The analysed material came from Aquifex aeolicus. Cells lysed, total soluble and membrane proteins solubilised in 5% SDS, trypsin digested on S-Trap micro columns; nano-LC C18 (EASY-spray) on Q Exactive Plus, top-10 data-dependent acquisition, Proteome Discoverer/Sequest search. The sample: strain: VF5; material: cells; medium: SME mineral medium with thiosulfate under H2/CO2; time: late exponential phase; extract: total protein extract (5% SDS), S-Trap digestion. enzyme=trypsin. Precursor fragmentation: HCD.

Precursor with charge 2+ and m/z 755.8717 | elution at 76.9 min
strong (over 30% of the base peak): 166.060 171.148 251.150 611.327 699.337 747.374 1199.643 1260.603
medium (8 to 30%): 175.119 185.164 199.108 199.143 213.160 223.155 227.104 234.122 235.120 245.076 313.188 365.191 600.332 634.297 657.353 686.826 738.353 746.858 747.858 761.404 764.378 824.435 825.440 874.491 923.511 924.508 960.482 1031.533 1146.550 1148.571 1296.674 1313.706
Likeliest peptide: LHNDANVLC(+57.02)LGER
Assignment confidence: very strong, 99%
Modified residues: carbamidomethylation on C9
Chemical formula: C62H103N21O21S
Error: -4.6 ppm
Matched intensity: 47%
Bond coverage: 8 of 12
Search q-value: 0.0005
Protein match: Ribose 5-phosphate isomerase B (rpiB, O67211)
Organism: Aquifex aeolicus
Peak labels: 175.119 -> y1; 185.164 -> internal VL-CO; 213.160 -> internal VL; 223.155 -> a2; 251.150 -> b2; 365.191 -> b3; 634.297 -> y5; 699.337 -> y12^2; 746.858 -> precursor-H2O^2; 747.374 -> y6; 764.378 -> b7; 960.482 -> y8; 1031.533 -> y9; 1146.550 -> y10; 1260.603 -> y11
Probably mixed in: VVNPEVIEEVKEK (2+), giving 199.143 -> b2; 313.188 -> b3; 761.404 -> y6; 874.491 -> y7; 1199.643 -> y10